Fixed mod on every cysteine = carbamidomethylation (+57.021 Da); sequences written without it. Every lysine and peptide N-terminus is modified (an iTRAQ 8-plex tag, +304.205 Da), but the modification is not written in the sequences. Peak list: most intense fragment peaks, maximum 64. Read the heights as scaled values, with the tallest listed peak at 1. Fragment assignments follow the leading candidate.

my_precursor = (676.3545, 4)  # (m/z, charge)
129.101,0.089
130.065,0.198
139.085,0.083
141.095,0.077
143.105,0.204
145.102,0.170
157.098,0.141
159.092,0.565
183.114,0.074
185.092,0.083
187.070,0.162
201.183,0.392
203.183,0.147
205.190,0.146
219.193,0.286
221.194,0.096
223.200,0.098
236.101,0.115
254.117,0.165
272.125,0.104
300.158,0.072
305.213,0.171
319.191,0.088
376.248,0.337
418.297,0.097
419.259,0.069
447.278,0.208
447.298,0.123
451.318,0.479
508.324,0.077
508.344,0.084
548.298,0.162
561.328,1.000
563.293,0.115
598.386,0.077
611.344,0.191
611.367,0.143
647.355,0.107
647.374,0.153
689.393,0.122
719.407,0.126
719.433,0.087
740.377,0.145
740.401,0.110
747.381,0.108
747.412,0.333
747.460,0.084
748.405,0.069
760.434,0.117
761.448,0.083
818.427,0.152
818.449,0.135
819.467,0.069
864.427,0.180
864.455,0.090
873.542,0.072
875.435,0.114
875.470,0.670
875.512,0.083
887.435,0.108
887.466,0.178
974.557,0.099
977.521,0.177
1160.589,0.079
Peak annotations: 451.32 = y1 +K, 611.34 = y2 +C, 740.40 = y3 +E, 887.47 = y4 +F, 376.25 = b1 +A, 561.33 = b3 +AN, 747.41 = b4 +W, 818.45 = b5 +A, 875.47 = b6 +G, 1160.59 = b9 +VGE, 272.13 = int(PSS), 300.16 = int(GEL), 159.09 = immonium W, 305.21 = cleaved tag
Peptide call: AANWAGVGELSAPSSLFECK
Estimated confidence: very high, 99%
Modifications: only the fixed ones; Molecular formula: C106[13C]14H188N30[15N]2O36S; Calculated mass: 2701.3995 Da; Precursor error: -3.9 ppm; Bonds covered: 10 of 19; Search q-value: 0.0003; Taxon: Felis catus; Neutral mass: 2701.389 Da; Residues whose order the peaks leave open: A2-N3, V7-E9, L10-L16

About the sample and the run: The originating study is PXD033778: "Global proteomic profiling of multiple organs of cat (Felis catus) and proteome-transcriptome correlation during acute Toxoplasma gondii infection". Biological source: Felis catus. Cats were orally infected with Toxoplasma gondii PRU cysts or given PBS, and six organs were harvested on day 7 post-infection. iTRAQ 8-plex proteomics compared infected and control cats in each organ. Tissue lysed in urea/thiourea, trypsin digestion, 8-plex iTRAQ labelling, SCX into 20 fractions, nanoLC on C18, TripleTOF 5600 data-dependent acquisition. Sample conditions: time: 7 days post-infection. The peptides come from proteins digested with trypsin. Acquisition was done on TripleTOF 5600.